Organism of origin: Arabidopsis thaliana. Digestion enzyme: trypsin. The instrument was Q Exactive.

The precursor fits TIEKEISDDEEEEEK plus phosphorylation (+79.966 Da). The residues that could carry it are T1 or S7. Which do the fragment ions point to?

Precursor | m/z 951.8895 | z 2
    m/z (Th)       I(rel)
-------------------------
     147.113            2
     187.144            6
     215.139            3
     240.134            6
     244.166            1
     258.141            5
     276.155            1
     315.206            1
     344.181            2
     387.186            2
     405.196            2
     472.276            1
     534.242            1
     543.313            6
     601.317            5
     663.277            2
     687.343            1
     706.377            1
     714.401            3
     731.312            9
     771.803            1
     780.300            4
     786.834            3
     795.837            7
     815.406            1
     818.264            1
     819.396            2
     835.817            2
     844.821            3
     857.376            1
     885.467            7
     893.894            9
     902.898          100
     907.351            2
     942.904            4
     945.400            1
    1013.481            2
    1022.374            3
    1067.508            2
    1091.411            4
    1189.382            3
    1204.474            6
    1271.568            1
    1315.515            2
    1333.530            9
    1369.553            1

The location is S7: TIEKEIS[Phospho]DDEEEEEK. S7 fits b5 at 601.317, y12 2+ at 780.300 and y13 2+ at 844.821; the alternative, T1, fails to.

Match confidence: firm
Ions assigned: y1 at 147.11 | a2 at 187.14 | b2 at 215.14 | y2-H2O at 258.14 | y2 at 276.16 | b3 at 344.18 | y3-H2O at 387.19 | y3 at 405.20 | b4 at 472.28 | y4 at 534.24 | b5 at 601.32 | y5 at 663.28 | b6 at 714.40 | y12-H3PO4 2+ at 731.31 | y12 2+ at 780.30 | y13-H3PO4 2+ at 795.84 | y13-H2O 2+ at 835.82 | y13 2+ at 844.82 | precursor-H3PO4 2+ at 902.90 | y7 at 907.35 | b9-H3PO4 at 1013.48 | y8 at 1022.37 | y9 at 1189.38 | y10-H3PO4 at 1204.47 | b11-H3PO4 at 1271.57 | y11-H3PO4 at 1333.53